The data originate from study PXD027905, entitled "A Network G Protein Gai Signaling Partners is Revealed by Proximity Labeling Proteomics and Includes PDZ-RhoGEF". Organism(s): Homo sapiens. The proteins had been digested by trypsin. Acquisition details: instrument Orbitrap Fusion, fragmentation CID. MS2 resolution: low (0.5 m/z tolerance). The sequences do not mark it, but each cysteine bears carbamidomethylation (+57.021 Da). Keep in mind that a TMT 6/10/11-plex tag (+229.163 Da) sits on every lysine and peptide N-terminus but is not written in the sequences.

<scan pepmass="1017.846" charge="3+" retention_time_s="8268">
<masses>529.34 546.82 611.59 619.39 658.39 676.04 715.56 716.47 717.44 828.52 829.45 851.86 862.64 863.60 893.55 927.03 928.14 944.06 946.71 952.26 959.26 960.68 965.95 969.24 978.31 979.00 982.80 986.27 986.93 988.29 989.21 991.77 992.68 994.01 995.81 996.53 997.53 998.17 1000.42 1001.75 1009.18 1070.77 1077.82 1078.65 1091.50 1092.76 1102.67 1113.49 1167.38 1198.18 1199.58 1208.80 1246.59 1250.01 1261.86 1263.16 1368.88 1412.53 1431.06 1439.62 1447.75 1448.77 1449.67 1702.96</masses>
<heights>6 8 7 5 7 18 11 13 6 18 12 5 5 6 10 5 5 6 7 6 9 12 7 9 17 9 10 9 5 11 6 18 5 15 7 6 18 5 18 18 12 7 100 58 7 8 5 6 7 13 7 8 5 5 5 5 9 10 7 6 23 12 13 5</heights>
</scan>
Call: SIVEGIIEEEEEDEEGSESISKR
How sure: 99%
Mods: only the fixed ones
Molecular formula: C122[13C]8H213N29[15N]2O52
Intensity explained: 29%
Cleavages seen: 10 of 22
Protein's organism: Homo sapiens
Observed mass: 3050.516 Da
Order not shown by the fragments: S1-V3, G5-I6, I7-E8, E11-D13, S17-I20, S21-R23
Assignments: {"y11-H2O": 1447.75, "b6": 828.52, "b16-H2O++ or b16-NH3++": 1000.42, "y10++": 676.04, "y15++": 991.77, "b16++": 1009.18, "y11-H2O 13C": 1448.77, "b6 13C": 829.45, "b5 or y4-NH3": 715.56, "y15-H2O++ or y15-NH3++": 982.80, "y8": 1092.76, "y8++": 546.82, "b4": 658.39, "b8": 1070.77, "b9": 1199.58, "b3": 529.34, "y13++": 862.64, "y14++": 927.03, "y3": 619.39}